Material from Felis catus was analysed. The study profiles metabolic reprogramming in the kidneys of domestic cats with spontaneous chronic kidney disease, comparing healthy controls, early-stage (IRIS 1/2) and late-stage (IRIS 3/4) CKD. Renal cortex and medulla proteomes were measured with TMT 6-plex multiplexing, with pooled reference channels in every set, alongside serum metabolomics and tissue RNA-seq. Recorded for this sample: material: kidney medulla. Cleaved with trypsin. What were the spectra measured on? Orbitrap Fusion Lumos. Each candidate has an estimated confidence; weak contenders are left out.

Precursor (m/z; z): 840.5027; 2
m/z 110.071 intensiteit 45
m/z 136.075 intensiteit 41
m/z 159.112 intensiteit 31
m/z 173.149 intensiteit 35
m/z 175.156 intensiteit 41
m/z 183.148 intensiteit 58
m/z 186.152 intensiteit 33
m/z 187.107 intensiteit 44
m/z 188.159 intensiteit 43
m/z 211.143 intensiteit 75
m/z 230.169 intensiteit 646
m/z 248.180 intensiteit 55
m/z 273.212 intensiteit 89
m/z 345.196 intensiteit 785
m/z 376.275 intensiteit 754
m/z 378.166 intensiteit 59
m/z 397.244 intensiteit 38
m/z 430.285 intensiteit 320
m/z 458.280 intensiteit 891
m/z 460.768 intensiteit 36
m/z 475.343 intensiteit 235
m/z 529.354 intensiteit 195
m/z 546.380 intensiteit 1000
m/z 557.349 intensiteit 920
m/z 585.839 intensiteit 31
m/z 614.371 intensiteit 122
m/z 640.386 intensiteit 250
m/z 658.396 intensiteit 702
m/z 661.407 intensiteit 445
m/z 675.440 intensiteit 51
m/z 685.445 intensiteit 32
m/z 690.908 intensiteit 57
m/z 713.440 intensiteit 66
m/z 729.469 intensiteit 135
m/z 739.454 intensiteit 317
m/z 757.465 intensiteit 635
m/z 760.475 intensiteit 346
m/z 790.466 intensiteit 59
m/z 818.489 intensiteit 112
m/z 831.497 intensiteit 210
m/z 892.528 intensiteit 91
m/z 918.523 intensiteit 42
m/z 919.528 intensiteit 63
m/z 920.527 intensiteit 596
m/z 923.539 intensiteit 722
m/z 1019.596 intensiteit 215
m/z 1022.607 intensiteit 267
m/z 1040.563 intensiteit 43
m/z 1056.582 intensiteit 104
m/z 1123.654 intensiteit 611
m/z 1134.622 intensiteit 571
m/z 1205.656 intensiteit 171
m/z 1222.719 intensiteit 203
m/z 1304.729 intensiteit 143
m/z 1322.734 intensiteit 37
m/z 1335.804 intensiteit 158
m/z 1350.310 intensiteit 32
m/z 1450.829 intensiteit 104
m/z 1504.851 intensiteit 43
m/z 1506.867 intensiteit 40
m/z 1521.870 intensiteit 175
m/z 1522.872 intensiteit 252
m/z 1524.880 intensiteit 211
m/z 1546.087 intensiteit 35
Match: [TMT6plex]-DLVTVYVDAVK[TMT6plex] - confident
Modified residues: a TMT 6/10/11-plex tag on the N-terminus and a TMT 6/10/11-plex tag on K11
Formula: C72[13C]8H132N14[15N]2O22
Mass error: -0.2 ppm
Share of listed intensity explained: 84%
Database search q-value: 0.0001
From protein: Apolipoprotein A-I (APOA1, A0ABI7YH13)
Location: 86-96
Species: Felis catus
Neutral mass: 1678.991 Da
Peak annotations:
m/z 110.071 intensiteit 45 unassigned
m/z 136.075 intensiteit 41 Imm-Y
m/z 159.112 intensiteit 31 unassigned
m/z 173.149 intensiteit 35 unassigned
m/z 175.156 intensiteit 41 unassigned
m/z 183.148 intensiteit 58 unassigned
m/z 186.152 intensiteit 33 unassigned
m/z 187.107 intensiteit 44 unassigned
m/z 188.159 intensiteit 43 unassigned
m/z 211.143 intensiteit 75 unassigned
m/z 230.169 intensiteit 646 tag ion
m/z 248.180 intensiteit 55 unassigned
m/z 273.212 intensiteit 89 unassigned
m/z 345.196 intensiteit 785 b_1
m/z 376.275 intensiteit 754 y_1
m/z 378.166 intensiteit 59 YVD internal
m/z 397.244 intensiteit 38 unassigned
m/z 430.285 intensiteit 320 a_2
m/z 458.280 intensiteit 891 b_2
m/z 460.768 intensiteit 36 unassigned
m/z 475.343 intensiteit 235 y_2
m/z 529.354 intensiteit 195 a_3
m/z 546.380 intensiteit 1000 y_3
m/z 557.349 intensiteit 920 b_3
m/z 585.839 intensiteit 31 unassigned
m/z 614.371 intensiteit 122 unassigned
m/z 640.386 intensiteit 250 b_4-H2O
m/z 658.396 intensiteit 702 b_4
m/z 661.407 intensiteit 445 y_4
m/z 675.440 intensiteit 51 unassigned
m/z 685.445 intensiteit 32 unassigned
m/z 690.908 intensiteit 57 unassigned
m/z 713.440 intensiteit 66 unassigned
m/z 729.469 intensiteit 135 a_5
m/z 739.454 intensiteit 317 b_5-H2O
m/z 757.465 intensiteit 635 b_5
m/z 760.475 intensiteit 346 y_5
m/z 790.466 intensiteit 59 unassigned
m/z 818.489 intensiteit 112 unassigned
m/z 831.497 intensiteit 210 precursor-H2O++
m/z 892.528 intensiteit 91 a_6
m/z 918.523 intensiteit 42 unassigned
m/z 919.528 intensiteit 63 unassigned
m/z 920.527 intensiteit 596 b_6
m/z 923.539 intensiteit 722 y_6
m/z 1019.596 intensiteit 215 b_7
m/z 1022.607 intensiteit 267 y_7
m/z 1040.563 intensiteit 43 unassigned
m/z 1056.582 intensiteit 104 unassigned
m/z 1123.654 intensiteit 611 y_8
m/z 1134.622 intensiteit 571 b_8
m/z 1205.656 intensiteit 171 b_9
m/z 1222.719 intensiteit 203 y_9
m/z 1304.729 intensiteit 143 b_10
m/z 1322.734 intensiteit 37 unassigned
m/z 1335.804 intensiteit 158 y_10
m/z 1350.310 intensiteit 32 unassigned
m/z 1450.829 intensiteit 104 unassigned
m/z 1504.851 intensiteit 43 unassigned
m/z 1506.867 intensiteit 40 unassigned
m/z 1521.870 intensiteit 175 unassigned
m/z 1522.872 intensiteit 252 unassigned
m/z 1524.880 intensiteit 211 unassigned
m/z 1546.087 intensiteit 35 unassigned